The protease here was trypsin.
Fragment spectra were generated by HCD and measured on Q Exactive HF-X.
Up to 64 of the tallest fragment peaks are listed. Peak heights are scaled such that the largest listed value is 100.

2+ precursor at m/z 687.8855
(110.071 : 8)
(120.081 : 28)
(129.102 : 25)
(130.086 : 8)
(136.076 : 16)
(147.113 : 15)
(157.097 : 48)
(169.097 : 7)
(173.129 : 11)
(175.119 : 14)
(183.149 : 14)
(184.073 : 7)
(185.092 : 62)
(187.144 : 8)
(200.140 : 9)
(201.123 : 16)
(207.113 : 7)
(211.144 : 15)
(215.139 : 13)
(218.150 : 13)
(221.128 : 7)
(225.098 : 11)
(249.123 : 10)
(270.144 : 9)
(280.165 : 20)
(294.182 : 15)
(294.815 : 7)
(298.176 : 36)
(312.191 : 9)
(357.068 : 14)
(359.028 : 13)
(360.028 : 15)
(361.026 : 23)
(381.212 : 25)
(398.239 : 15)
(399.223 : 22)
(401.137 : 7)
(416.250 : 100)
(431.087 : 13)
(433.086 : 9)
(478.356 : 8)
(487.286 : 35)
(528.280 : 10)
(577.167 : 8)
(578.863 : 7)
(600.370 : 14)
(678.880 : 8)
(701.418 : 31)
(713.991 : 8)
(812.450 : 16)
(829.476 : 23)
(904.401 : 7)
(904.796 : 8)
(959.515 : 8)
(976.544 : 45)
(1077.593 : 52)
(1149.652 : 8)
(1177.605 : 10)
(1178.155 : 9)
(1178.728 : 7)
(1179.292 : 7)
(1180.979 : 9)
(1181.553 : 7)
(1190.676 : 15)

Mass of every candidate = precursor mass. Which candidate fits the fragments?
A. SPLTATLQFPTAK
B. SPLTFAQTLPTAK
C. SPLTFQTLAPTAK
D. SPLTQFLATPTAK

(C)
A count of matched b and y ions gives 11 for A, 11 for B, 14 for C and 11 for D.

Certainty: almost certain, 99%
Fragment assignments: 120.081 is imm. F; 129.102 is y1-18; 130.086 is y1-17; 147.113 is y1; 157.097 is a2; 169.097 is int AP; 183.149 is int PL-28; 185.092 is b2; 187.144 is int LT-28; 200.140 is y2-18; 201.123 is y2-17; 211.144 is int PL; 215.139 is int LT; 218.150 is y2; 221.128 is int TF-28; 249.123 is int TF; 270.144 is int APT; 280.165 is b3-18; 294.182 is int PLT-18; 298.176 is b3; 312.191 is int PLT; 381.212 is b4-18; 398.239 is y4-18; 399.223 is b4; 416.250 is y4; 487.286 is y5; 528.280 is b5-18; 600.370 is y6; 678.880 is parent-18^2; 701.418 is y7; 812.450 is y8-17; 829.476 is y8; 959.515 is b9; 976.544 is y9; 1077.593 is y10; 1190.676 is y11